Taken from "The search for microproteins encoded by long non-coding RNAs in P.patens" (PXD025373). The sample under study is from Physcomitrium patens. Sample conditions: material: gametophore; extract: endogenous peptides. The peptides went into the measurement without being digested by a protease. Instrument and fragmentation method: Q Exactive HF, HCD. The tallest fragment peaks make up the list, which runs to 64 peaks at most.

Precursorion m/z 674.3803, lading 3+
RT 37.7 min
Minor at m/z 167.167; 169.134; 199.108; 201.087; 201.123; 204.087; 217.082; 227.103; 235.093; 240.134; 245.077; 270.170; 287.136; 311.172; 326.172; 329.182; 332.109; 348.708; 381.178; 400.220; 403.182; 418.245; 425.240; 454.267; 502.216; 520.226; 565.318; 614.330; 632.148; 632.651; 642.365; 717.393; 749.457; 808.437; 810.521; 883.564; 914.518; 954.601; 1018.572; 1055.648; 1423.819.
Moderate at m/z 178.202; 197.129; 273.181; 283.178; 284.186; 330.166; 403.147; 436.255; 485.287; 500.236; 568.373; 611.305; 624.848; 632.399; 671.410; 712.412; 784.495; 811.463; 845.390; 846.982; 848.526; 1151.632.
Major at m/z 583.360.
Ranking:
  ISQAPTPAAETAVIPVEAKK, 0.90
Molecular formula: C90H153N23O29 | Calculated monoisotopic mass: 2020.1205 Da | Intensity explained: 16% | Protein match: Remorin C-terminal domain-containing protein (LOC112288769, A0A2K1JUP7)
Peak identities: y6 (671.410), y7 (784.495), y8 (883.564), y9 (954.601), y10 (1055.648), y14 (1423.819), y14++ (712.412), y16++ (811.463), y17++ (846.982), b2 (201.123), b3 (329.182), b4 (400.220), b3-H2O (311.172)